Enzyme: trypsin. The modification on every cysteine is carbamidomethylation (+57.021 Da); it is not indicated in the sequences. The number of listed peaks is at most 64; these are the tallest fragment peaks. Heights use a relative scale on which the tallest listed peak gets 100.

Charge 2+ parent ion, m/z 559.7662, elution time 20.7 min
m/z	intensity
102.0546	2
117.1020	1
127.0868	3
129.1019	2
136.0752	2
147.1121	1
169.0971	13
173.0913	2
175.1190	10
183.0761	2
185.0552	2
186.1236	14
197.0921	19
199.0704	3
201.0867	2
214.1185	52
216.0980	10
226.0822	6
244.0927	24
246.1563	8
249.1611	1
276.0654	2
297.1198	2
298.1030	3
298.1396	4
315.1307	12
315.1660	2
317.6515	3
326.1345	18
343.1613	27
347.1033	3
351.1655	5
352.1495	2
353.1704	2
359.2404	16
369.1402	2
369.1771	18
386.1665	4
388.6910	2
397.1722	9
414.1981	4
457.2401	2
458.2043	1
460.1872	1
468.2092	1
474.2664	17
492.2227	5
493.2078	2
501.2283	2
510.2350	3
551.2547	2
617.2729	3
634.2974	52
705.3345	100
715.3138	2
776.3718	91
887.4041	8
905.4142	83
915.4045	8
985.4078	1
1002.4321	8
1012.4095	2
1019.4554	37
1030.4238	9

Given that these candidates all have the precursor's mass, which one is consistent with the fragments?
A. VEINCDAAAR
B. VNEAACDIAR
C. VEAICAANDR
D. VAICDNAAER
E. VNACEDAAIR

Answer: B, VNEAACDIAR. Tally of matched b and y ions: 4 for A, 16 for B, 3 for C, 3 for D and 6 for E.

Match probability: 99%
Fragment annotation: 102.0546 (Imm-E), 173.0913 (int. EA-CO), 175.1190 (y_1), 183.0761 (int. EA-H2O), 186.1236 (a_2), 197.0921 (b_2-NH3), 201.0867 (int. EA), 214.1185 (b_2), 216.0980 (int. NE-CO), 226.0822 (int. NE-H2O), 244.0927 (int. NE), 246.1563 (y_2), 276.0654 (int. CD), 297.1198 (int. NEA-H2O), 315.1307 (int. NEA), 315.1660 (a_3), 317.6515 (y_5 2+), 326.1345 (b_3-NH3), 343.1613 (b_3), 347.1033 (int. ACD), 353.1704 (y_6 2+), 359.2404 (y_3), 386.1665 (int. NEAA), 388.6910 (y_7 2+), 397.1722 (b_4-NH3), 414.1981 (b_4), 457.2401 (y_4-NH3), 460.1872 (int. ACDI), 468.2092 (b_5-NH3), 474.2664 (y_4), 501.2283 (y_9-H2O 2+), 510.2350 (y_9 2+), 551.2547 (parent-NH3 2+), 617.2729 (y_5-NH3), 634.2974 (y_5), 705.3345 (y_6), 776.3718 (y_7), 887.4041 (y_8-H2O), 905.4142 (y_8), 1002.4321 (y_9-NH3), 1019.4554 (y_9)